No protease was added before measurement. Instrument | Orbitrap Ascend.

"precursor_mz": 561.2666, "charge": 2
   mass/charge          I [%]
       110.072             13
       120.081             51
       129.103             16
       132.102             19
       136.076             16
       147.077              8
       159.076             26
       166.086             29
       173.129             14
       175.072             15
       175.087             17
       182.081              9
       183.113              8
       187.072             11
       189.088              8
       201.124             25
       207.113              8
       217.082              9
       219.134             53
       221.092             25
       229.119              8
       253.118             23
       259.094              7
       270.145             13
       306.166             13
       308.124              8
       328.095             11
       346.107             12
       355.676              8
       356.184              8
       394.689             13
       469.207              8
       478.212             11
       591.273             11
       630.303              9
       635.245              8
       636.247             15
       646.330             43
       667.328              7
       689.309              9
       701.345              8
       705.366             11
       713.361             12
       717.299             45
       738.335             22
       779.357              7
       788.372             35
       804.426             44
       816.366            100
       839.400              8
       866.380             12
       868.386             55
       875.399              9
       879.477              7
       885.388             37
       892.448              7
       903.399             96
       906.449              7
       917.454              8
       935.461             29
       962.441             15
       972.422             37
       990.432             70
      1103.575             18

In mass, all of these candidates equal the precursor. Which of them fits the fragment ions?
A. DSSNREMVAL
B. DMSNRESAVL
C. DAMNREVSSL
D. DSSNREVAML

Option C. Matched fragment ions of the b and y series: 2 for A, 2 for B, 10 for C and 2 for D.

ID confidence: 99%
Peaks accounted for: 132.10 -> y1, 147.08 -> internal SS-28, 159.08 -> a2, 175.07 -> internal SS, 187.07 -> b2, 201.12 -> y2-18, 219.13 -> y2, 229.12 -> internal EV, 306.17 -> y3, 717.30 -> b6, 788.37 -> a7, 804.43 -> y7, 816.37 -> b7, 875.40 -> a8, 885.39 -> b8-18, 903.40 -> b8, 917.45 -> y8-18, 935.46 -> y8, 962.44 -> a9, 972.42 -> b9-18, 990.43 -> b9